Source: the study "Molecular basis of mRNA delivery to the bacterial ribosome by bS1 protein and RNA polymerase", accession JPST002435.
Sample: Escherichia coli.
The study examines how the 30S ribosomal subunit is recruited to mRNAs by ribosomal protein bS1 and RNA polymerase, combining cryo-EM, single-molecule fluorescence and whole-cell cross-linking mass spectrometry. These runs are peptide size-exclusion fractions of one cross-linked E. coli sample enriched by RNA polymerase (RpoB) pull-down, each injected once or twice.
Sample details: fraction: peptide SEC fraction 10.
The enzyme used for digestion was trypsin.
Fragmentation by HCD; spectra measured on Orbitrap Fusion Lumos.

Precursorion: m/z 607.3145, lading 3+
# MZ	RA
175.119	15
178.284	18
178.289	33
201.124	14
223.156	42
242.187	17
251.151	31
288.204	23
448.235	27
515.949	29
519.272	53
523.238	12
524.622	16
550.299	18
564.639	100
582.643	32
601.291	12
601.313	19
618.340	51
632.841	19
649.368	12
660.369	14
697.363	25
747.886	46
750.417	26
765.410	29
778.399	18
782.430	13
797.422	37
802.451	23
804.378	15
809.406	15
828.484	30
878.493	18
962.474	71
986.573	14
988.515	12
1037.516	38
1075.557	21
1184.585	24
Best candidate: EPVTEEEKLFVAVC[+71.0371]R 70%; alternatively another sequence or form 30%
Neutral mass: 1818.922 Da
Peak assignments:
175.119	y1
448.235	y3
519.272	y4
601.313	precursor-H2O³⁺
618.340	y5
632.841	y10²⁺
697.363	y11²⁺
747.886	y12²⁺
765.410	y6
797.422	y13²⁺
878.493	y7
1037.516	b9-H2O
1184.585	b10-H2O